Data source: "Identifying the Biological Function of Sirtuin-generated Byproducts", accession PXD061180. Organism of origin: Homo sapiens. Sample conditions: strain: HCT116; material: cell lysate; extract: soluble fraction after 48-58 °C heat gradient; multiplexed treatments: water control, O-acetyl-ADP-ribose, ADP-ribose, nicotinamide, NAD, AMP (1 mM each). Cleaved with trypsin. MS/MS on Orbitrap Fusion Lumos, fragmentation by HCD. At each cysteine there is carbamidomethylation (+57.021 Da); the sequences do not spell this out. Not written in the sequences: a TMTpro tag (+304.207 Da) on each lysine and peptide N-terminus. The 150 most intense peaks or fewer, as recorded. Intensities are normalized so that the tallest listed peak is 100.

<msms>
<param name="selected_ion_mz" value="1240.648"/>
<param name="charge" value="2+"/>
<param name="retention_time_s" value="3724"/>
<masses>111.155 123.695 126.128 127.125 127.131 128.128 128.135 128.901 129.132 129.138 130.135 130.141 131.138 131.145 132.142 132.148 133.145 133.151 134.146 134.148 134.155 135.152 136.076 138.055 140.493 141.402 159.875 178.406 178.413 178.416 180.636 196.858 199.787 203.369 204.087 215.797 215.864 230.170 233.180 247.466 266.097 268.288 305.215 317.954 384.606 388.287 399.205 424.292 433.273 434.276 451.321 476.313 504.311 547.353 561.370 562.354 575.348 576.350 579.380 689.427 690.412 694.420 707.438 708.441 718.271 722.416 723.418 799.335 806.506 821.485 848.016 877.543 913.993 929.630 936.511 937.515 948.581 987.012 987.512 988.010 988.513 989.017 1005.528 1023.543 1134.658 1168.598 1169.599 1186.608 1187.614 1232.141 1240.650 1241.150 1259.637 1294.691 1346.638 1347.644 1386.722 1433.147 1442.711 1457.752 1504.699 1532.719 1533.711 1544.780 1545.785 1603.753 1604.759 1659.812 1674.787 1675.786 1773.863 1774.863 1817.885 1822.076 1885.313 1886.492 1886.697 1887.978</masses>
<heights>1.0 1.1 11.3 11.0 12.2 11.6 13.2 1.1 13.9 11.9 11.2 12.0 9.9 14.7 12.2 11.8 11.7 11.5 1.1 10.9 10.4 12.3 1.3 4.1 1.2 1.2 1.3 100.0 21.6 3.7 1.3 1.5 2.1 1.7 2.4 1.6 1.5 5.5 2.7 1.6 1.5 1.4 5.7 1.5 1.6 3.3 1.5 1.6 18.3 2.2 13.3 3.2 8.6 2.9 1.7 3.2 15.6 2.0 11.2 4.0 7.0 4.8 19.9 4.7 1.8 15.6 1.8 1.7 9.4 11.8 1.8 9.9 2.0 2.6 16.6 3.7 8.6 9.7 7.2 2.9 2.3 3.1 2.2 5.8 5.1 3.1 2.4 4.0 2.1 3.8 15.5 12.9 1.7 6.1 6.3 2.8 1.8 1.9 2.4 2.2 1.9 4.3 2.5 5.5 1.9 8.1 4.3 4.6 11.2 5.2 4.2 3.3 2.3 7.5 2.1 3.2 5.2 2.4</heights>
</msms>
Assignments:
y1 451.321
y2 579.380
y3 707.438
y4 806.506
y5 877.543
y6 948.581
y7 1134.658
y8 1294.691
y9 1457.752
y10 1544.780
y11 1659.812
b1 433.273
b2 504.311
b3 575.348
b4 722.416
b5 821.485
b6 936.511
b7 1023.543
b8 1186.608
b9 1346.638
b10 1532.719
b11 1603.753
b12 1674.787
b13 1773.863
y2-18 561.370
y2-17 562.354
y3-18 689.427
y3-17 690.412
b7-18 1005.528
b8-18 1168.598
a2 476.313
a3 547.353
a4 694.420
precursor-17^2+ 1232.141
precursor^2+ 1240.650
immonium Y 136.076
intact tag 305.215
tag reporter 126.128
tag reporter 127.125
tag reporter 127.131
tag reporter 128.128
tag reporter 128.135
tag reporter 129.132
tag reporter 129.138
tag reporter 130.135
tag reporter 130.141
tag reporter 131.138
tag reporter 131.145
tag reporter 132.142
tag reporter 132.148
tag reporter 133.145
tag reporter 133.151
tag reporter 134.146
tag reporter 134.148
tag reporter 134.155
tag reporter 135.152
b1 isotope 434.276
b3 isotope 576.350
y3 isotope 708.441
b4 isotope 723.418
b6 isotope 937.515
b8-18 isotope 1169.599
b8 isotope 1187.614
precursor^2+ isotope 1241.150
b9 isotope 1347.644
b10 isotope 1533.711
y10 isotope 1545.785
b11 isotope 1604.759
b12 isotope 1675.786
b13 isotope 1774.863
Putative peptide: QAAFVDSYCWAAVQQK (0.99)
Chemical formula: C100[13C]14H172N24[15N]4O31S
Measured neutral mass: 2479.281 Da
Order taken from the database: none